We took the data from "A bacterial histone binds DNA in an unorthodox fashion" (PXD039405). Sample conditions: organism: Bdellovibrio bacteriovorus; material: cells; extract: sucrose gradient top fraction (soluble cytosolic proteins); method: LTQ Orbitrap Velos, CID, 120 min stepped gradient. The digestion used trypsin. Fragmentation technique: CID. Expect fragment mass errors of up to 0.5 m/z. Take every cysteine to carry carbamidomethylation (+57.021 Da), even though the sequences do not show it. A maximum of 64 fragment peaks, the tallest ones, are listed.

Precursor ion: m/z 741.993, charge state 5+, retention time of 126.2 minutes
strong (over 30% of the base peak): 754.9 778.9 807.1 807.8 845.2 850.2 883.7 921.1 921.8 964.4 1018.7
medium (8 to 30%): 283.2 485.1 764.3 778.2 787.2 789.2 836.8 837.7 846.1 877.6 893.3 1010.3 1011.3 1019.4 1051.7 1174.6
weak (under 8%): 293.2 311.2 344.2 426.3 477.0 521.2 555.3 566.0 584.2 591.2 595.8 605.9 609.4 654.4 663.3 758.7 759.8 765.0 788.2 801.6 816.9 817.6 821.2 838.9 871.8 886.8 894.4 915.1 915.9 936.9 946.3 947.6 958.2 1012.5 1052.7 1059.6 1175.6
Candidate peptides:
1) YFDEVYEIDLSALEPHLVGPHTPDLARPISALK 99%
Chemical formula: C171H261N41O51; Share of listed intensity explained: 34%; Cleavages seen: 14 of 32; Neutral mass: 3704.929 Da
Fragment matches:
485.1	y9++
787.2	y15++
836.8	y16++ +V
893.3	y17++ +L
1010.3	y19++ +PH
754.9	y21+++ +LE
807.1	y23+++ +SA
845.2	y24+++ +L
921.1	y26+++ +ID
1051.7	y29+++ +VYE
311.2	b2+ +YF
426.3	b3+ +D
555.3	b4+ +E
654.4	b5+ +V
946.3	b7+ +YE
1059.6	b8+ +I
1174.6	b9+ +D
293.2	b2-H2O+
283.2	a2+
778.2	y22+++ or y15-H2O++
1175.6	b9+ iso1